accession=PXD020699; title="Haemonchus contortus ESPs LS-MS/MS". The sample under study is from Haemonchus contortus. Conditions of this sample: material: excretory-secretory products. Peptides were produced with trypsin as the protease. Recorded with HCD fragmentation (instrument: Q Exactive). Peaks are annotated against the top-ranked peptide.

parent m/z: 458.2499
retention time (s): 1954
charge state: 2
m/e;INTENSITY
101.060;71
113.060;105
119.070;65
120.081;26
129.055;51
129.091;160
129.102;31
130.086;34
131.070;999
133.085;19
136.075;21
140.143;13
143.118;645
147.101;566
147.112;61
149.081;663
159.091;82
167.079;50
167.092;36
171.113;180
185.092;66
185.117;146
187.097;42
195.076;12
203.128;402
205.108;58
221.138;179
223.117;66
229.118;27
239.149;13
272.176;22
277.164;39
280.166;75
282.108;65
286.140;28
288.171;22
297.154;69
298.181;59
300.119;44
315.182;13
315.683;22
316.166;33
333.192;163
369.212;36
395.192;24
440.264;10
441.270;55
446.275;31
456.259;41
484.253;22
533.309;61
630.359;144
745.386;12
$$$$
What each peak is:
147.11  y1 +K
333.19  y2 +W
446.28  y3 +L
533.31  y4 +S
630.36  y5 +P
315.68  y5^2
745.39  y6 +D
171.11  b2 +GL
286.14  b3 +D
129.10  y1-H2O
130.09  y1-NH3
315.18  y2-H2O
316.17  y2-NH3
143.12  a2
282.11  internal DPS-H2O
300.12  internal DPS
484.25  internal PSLW
159.09  immonium W
Call: GLDPSLWK
Conf.: very strong
Other candidates: none
Modifications: none
Precursor mass error: -1.0 ppm
Share of listed intensity explained: 28%
Organism: Haemonchus contortus
Neutral mass: 914.485 Da
Residues whose order the peaks leave open: G1-L2